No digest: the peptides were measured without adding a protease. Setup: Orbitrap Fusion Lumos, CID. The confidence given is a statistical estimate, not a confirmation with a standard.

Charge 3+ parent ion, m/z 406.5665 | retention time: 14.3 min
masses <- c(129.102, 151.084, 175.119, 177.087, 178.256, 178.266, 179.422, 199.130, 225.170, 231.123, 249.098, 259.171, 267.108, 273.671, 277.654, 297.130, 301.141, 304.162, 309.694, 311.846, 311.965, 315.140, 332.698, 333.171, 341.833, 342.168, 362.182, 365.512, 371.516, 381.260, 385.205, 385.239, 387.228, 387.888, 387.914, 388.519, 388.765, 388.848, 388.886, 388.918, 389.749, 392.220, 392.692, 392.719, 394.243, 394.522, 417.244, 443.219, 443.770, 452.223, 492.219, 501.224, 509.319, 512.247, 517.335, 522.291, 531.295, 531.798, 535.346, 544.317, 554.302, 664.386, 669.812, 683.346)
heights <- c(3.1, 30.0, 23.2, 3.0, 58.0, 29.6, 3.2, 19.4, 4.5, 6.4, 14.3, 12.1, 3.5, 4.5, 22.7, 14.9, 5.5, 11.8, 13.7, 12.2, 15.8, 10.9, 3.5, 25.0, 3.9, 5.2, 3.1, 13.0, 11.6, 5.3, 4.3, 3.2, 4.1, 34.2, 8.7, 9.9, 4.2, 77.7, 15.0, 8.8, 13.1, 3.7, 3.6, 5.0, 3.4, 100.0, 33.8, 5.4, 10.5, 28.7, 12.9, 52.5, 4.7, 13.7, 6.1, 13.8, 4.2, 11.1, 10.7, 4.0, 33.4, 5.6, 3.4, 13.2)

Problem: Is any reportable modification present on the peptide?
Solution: No, none.

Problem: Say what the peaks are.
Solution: 175.119 (y1 +R); 304.162 (y2 +E); 417.244 (y3 +I); 554.302 (y4 +H); 277.654 (y4²⁺); 683.346 (y5 +E); 531.295 (y8²⁺ +LKH); 535.346 (b4); 664.386 (b5 +E); 332.698 (b5²⁺); 522.291 (b8²⁺ +HIE); 333.171 (y5-H2O²⁺); 381.260 (b3-NH3); 517.335 (b4-H2O); 259.171 (b4-H2O²⁺); 392.220 (b6-H2O²⁺); 392.719 (b6-NH3²⁺)

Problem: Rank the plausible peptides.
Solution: RLKHEHIER [almost certain]